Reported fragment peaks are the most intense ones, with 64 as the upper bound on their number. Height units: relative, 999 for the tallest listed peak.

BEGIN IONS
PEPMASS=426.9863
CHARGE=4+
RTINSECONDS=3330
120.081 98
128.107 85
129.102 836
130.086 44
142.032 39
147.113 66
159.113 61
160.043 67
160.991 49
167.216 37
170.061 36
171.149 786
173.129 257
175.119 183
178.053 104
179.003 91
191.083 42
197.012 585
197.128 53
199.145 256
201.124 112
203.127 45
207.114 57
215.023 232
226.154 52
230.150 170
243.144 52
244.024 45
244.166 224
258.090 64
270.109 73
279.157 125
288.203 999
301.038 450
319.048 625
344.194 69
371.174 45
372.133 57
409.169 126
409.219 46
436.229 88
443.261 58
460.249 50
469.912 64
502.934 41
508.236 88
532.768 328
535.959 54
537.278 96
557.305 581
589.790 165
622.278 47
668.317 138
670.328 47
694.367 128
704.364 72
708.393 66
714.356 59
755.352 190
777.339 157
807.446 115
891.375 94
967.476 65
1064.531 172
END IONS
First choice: VVVTKNPC[Carbamidomethyl]LHPGDIR, 99%
PTMs: carbamidomethylation on C8
Chemical formula: C74H125N23O21S
Calculated monoisotopic mass: 1703.9141 Da
Share of listed intensity explained: 51%
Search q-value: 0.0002
Neutral mass: 1703.916 Da
Assigned peaks:
171.149	a2+
173.129	internal-VT-CO
175.119	y1+
199.145	b2+
201.124	internal-VT
230.150	internal-TK
243.144	internal-KN
258.090	internal-PC[Carbamidomethyl]
270.109	internal-PGD
279.157	y5++
288.203	y2+
344.194	internal-TKN
371.174	internal-PC[Carbamidomethyl]L
372.133	internal-NPC[Carbamidomethyl]
436.229	y11+++
443.261	internal-VTKN
460.249	y4+
469.912	y12+++
502.934	y13+++
508.236	internal-PC[Carbamidomethyl]LH
532.768	y9++
535.959	y14+++
557.305	y5+
589.790	y10++
694.367	y6+
704.364	y12++
807.446	y7+
967.476	y8+
1064.531	y9+

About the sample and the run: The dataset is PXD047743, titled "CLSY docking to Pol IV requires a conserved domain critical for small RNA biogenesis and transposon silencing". The material is from Arabidopsis thaliana. Conditions of this sample: material: flowers, immunoprecipitated. Proteolysis was carried out with trypsin. Mass spectrometer: Q Exactive.